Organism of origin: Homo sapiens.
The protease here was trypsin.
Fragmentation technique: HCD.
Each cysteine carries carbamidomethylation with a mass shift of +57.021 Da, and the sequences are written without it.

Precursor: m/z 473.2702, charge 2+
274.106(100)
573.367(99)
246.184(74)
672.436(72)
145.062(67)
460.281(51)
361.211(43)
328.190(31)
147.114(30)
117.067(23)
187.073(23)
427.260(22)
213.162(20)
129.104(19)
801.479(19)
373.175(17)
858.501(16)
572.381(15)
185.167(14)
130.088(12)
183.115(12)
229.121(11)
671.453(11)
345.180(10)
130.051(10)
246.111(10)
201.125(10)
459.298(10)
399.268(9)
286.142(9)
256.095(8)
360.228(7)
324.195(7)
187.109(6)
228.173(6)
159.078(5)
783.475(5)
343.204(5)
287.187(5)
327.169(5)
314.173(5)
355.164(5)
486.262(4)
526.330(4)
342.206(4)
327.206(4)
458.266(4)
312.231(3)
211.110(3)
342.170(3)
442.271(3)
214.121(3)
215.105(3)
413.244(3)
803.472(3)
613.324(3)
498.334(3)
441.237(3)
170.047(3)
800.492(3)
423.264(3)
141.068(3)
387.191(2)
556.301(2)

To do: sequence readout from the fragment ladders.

Neutral precursor mass: 944.526 Da, from m/z 473.2702 at charge 2+.

y fragments, read from the C-terminus, starting with one water and one proton (19.018):
y1 147.114: +128.096 = K
y2 246.184: +99.070 = V
y3 361.211: +115.027 = a mass that would fit D
y4 460.281: +99.070 = V
y5 573.367: +113.086 = L/I
y6 672.436: +99.069 = V
y7 801.479: +129.043 = E
y8 858.501: +57.022 = G
Difference between MH+ and the last y ion: 87.03 = S

Take a proton (1.007) as the start and read the b series from the N-terminus:
b2 145.062: +144.055 = tentatively G + S, order unknown
b3 274.106: +129.044 = E
b4 373.175: +99.069 = V
b5 486.262: +113.087 = L/I

Reading, N- to C-terminus: SGEVLV[gap 115.027]VK (unresolved stretches are given as masses). Each L may be isoleucine.

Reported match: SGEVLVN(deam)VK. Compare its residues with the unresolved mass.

115.027: N(deam), 115.027 by calculation
The whole peptide comes to 944.518 Da, against 944.526 measured.

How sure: confident
Fragment matches:
b3 274.11
y5 573.37
y2 246.18
y6 672.44
b2 145.06
y4 460.28
y3 361.21
int. LVN(deam) 328.19
y1 147.11
a2 117.07
int. GE 187.07
int. VLVN(deam) 427.26
int. VL 213.16
y1-H2O 129.10
y7 801.48
b4 373.18
y8 858.50
int. VL-CO 185.17
y1-NH3 130.09
int. EV 229.12
a4 345.18
a3 246.11
int. EV-CO 201.13
int. GEV 286.14
b3-H2O 256.10
int. EVL-H2O 324.20
int. VN(deam)-CO 187.11
y2-H2O 228.17
int. GE-CO 159.08
y7-H2O 783.48
y5++ 287.19
int. VN(deam)V 314.17
b4-H2O 355.16
b5 486.26
int. EVL 342.21
a5 458.27
int. VLV 312.23
int. EV-H2O 211.11
y4-H2O 442.27
int. VN(deam) 215.11